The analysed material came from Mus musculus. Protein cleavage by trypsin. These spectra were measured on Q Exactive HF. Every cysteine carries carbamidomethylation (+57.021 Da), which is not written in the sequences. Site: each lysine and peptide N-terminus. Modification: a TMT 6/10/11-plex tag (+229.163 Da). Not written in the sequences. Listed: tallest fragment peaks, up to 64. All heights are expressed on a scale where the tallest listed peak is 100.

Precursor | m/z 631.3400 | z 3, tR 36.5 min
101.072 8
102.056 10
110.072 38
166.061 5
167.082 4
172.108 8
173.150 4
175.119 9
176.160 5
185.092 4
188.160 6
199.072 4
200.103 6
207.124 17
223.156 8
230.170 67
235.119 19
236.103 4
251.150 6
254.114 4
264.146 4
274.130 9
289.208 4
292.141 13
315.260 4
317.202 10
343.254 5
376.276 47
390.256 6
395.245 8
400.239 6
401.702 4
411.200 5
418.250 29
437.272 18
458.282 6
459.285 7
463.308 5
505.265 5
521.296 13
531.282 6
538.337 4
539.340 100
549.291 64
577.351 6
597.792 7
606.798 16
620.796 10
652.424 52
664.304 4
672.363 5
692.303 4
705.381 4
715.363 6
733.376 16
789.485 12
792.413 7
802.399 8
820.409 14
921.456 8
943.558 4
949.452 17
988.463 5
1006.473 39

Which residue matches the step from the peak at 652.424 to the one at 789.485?
gap=137.061; residue=histidine (H); residue mass=137.059

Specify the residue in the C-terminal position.
K, lysine.

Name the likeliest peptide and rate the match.
STMPSSEGPHIYK
Conf.: 99%

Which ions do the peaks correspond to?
{"y1": 376.276, "y2": 539.340, "y3": 652.424, "y4": 789.485, "y4(2+)": 395.245, "y6": 943.558, "y10(2+)": 672.363, "b1": 317.202, "b2": 418.250, "b3": 549.291, "b5": 733.376, "b6": 820.409, "b7": 949.452, "b8": 1006.473, "b10(2+)": 620.796, "b2-18": 400.239, "b3-18": 531.282, "b5-18": 715.363, "b6-18": 802.399, "b8-18": 988.463, "a1": 289.208, "a2": 390.256, "a3": 521.296, "a5": 705.381, "a6": 792.413, "a7": 921.456, "int PS-18": 167.082, "int PS": 185.092, "int PH-28": 207.124, "int HI-28": 223.156, "int PH": 235.119, "int HI": 251.150, "int GPH": 292.141, "immonium E": 102.056, "immonium H": 110.072, "intact tag": 230.170}

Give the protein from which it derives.
Delta-sarcoglycan (Sgcd, P82347), residues 11 to 23; the same sequence is also encoded elsewhere (other genes: 1).

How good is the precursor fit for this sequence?
The deviation from the calculated m/z of 631.3378 is +3.5 ppm.

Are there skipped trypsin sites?
Zero.

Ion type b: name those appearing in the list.
b1, b2, b3, b5, b6, b7, b8 and b10.